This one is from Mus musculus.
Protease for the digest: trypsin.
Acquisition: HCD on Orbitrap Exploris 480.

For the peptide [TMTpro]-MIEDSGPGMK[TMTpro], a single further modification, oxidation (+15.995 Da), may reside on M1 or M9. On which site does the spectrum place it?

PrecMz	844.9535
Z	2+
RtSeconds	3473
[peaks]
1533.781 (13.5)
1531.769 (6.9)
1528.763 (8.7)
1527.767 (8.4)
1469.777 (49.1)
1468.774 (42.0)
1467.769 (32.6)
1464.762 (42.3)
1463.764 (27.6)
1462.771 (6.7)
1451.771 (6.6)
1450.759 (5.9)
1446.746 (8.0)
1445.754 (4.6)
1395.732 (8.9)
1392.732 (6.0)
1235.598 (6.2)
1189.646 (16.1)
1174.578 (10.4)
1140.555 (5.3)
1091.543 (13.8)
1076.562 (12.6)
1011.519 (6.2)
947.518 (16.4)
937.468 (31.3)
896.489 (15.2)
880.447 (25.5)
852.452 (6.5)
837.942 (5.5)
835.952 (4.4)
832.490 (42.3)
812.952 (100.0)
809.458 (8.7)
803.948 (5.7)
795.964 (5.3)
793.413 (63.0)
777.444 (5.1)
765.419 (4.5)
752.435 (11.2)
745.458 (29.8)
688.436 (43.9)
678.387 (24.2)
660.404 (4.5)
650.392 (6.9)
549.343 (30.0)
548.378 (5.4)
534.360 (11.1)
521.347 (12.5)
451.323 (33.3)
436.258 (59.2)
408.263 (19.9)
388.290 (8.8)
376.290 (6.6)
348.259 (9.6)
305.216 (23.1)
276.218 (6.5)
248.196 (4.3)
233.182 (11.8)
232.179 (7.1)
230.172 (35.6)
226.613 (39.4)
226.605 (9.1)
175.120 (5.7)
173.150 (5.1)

Putting the modification on M9 matches b_1+ at 436.258, b_4+ at 793.413 and b_6+ at 937.468; putting it on M1 does not. The modification sits at M9, so the peptide is [TMTpro]-MIEDSGPGM[Oxidation]K[TMTpro].

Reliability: 0.99
Matched peaks: parent-CH4SO++ 812.952, b_4+ 793.413, b_1+ 436.258, y_4-CH4SO+ 688.436, y_6-CH4SO+ 832.490, y_1+ 451.323, b_6+ 937.468, b_2+ 549.343, y_5-CH4SO+ 745.458, b_5+ 880.447, b_3+ 678.387, whole tag 305.216, a_1+ 408.263, y_7-CH4SO+ 947.518, y_9-CH4SO+ 1189.646, y_6+ 896.489, b_8+ 1091.543, y_8-CH4SO+ 1076.562, a_2+ 521.347, y_4+ 752.435, y_2-CH4SO+ 534.360, b_9-CH4SO+ 1174.578, y_5+ 809.458, a_3+ 650.392, a_5+ 852.452, y_7+ 1011.519, y_8+ 1140.555, a_4+ 765.419, parent-H2O++ 835.952